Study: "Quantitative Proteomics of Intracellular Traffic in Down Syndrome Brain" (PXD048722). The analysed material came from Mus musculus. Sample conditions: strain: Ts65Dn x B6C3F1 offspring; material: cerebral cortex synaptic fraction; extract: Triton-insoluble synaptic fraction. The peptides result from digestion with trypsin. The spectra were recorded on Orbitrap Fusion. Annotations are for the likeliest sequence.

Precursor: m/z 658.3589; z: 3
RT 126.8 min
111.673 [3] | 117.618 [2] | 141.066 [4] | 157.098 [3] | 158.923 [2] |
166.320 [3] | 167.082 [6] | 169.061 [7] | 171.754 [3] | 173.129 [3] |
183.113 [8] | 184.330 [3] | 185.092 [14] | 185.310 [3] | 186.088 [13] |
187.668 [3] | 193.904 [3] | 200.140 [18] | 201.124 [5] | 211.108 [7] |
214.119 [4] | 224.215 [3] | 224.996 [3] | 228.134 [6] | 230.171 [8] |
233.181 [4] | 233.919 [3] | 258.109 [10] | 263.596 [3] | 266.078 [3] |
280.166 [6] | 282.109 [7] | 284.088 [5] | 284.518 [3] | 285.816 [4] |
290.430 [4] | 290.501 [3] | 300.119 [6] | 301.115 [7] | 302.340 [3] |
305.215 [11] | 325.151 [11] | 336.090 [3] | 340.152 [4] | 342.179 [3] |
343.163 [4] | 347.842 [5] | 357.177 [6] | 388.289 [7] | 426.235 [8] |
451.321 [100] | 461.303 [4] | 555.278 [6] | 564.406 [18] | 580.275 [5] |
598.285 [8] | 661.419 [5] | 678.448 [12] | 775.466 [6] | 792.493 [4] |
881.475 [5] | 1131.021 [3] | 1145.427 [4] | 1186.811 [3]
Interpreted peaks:
y(1) +K[+304.2071]	451.321
y(2) +I	564.406
y(3) +N	678.448
y(4) +N	792.493
b(2) +AN	186.088
b(3) +D	301.115
b(6) +PSL	598.285
y(3)-NH3	661.419
y(4)-NH3	775.466
b(2)-NH3	169.061
b(3)-NH3	284.088
b(6)-H2O	580.275
PS-CO internal	157.098
PS-H2O internal	167.082
SL-CO internal	173.129
SL-H2O internal	183.113
PS internal	185.092
NL-CO internal	200.140
SL internal	201.124
VN internal	214.119
NL internal	228.134
QE internal	258.109
DPS-H2O internal	282.109
DPS internal	300.119
EVN-H2O internal	325.151
NLN internal	342.179
EVN internal	343.163
QEV internal	357.177
PSLQ internal	426.235
PSLQE internal	555.278
whole tag	305.215
Sequences that fit:
1. ANDPSLQEVNLNNIK[+304.2071] (confident)
Modified residues: a TMTpro tag on K15
Monoisotopic mass: 1972.0550 Da
Mass error: -0.1 ppm
Bond coverage: 7 of 14
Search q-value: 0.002
From protein: Tropomodulin-2 (Tmod2, Q9JKK7)
Taxon: Mus musculus
Precursor neutral mass: 1972.055 Da
Order not shown by the fragments: A1-N2, P4-L6, Q7-L11